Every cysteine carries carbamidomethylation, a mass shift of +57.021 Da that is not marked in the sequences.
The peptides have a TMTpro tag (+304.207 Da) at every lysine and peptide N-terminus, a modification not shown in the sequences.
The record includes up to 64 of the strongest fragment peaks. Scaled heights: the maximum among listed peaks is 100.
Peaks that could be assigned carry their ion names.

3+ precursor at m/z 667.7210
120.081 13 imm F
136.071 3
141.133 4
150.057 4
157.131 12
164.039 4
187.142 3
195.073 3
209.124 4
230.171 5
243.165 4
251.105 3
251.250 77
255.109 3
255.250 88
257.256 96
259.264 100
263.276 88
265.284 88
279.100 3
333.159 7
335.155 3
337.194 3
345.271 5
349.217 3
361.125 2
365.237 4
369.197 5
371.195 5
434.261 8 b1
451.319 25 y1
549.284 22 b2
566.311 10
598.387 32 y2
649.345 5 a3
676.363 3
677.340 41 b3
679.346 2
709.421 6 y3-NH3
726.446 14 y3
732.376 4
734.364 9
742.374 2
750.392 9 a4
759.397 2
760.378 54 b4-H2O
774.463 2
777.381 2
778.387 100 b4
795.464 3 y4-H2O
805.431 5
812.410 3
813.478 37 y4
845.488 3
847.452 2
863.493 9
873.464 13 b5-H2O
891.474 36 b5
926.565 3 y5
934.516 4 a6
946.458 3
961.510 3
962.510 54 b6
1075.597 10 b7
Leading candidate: EDQTLALLSQFK
Certainty: high, 99%
Not ruled out: none in contention
Formula: C78[13C]14H151N17[15N]4O27 | Precursor error: -1.4 ppm | Bond coverage: 11 of 11 | Source protein: Spliceosome-associated protein CWC27 homolog (Cwc27, G3HXI0)

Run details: Sample organism: Cricetulus griseus. For digestion, trypsin was used. Instrument used: timsTOF Pro.